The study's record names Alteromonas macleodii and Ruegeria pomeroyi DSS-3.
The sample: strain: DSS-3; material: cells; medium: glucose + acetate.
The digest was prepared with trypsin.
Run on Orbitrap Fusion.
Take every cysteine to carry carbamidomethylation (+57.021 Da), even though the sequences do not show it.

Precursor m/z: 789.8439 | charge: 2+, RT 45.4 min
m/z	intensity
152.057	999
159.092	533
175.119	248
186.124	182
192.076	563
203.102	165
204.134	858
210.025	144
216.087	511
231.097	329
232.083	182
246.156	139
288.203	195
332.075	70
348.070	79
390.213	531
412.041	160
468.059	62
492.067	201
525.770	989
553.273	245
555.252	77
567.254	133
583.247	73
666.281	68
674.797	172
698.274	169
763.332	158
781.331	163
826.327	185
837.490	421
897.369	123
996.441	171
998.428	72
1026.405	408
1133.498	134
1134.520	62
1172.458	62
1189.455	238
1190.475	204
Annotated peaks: immonium W at 159.092, y2-H2O at 186.124, a2 at 203.102, y2 at 204.134, b2 at 231.097, y3 at 390.213, y4 at 553.273, a5 at 555.252, y9++ at 567.254, b5 at 583.247, y11-NH3++ at 666.281, y11++ at 674.797, b6 at 698.274, precursor-NH3++ at 781.331, b7 at 826.327, b8 at 897.369, y8 at 996.441, b9 at 1026.405, y9 at 1133.498, b10-NH3 at 1172.458
Shortlist:
1. TETNHDQAEYWGK (0.99)
Chemical formula: C68H95N19O25
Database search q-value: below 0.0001
Species: Ruegeria pomeroyi
Neutral mass: 1577.673 Da